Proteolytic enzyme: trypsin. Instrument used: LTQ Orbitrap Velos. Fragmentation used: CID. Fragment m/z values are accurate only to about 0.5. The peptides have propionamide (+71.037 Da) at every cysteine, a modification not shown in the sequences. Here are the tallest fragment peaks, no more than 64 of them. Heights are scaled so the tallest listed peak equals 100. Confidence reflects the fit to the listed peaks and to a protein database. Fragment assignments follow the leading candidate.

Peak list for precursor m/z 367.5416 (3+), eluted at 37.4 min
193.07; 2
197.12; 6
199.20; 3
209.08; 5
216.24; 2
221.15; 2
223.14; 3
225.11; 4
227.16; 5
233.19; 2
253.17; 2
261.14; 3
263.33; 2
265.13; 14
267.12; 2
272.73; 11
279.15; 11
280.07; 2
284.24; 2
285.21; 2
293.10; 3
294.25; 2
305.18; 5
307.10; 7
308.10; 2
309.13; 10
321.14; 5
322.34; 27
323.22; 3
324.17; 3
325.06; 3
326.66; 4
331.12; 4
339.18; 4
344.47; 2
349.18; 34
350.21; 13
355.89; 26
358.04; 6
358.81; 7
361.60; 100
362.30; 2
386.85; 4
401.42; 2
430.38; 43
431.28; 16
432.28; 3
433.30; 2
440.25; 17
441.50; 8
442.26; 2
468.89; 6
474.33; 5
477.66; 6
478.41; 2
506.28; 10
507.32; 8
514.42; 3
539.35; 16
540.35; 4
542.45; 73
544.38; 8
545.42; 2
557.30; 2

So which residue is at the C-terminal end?
Lysine [K].

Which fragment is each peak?
- 284.24: y2
- 544.38: y4
- 272.73: y4 2+
- 322.34: y5 2+
- 430.38: y7 2+
- 557.30: b5
- 279.15: b5 2+
- 440.25: b4-H2O
- 539.35: b5-H2O
- 361.60: precursor-H2O 3+
- 540.35: b5-H2O isotope
- 545.42: y4 isotope

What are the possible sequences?
QLSEVLFHK
Confidence in the match: very high, 99%
Other contenders: none close

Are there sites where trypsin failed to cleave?
Missed sites: 0.

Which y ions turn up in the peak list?
y2, y4, y5 and y7.

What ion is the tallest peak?
m/z 361.60 is precursor-H2O 3+: the whole peptide after loss of water.

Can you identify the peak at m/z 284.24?
The peak at m/z 284.24 belongs to y2, i.e. the last 2 residues (HK), charge 1+.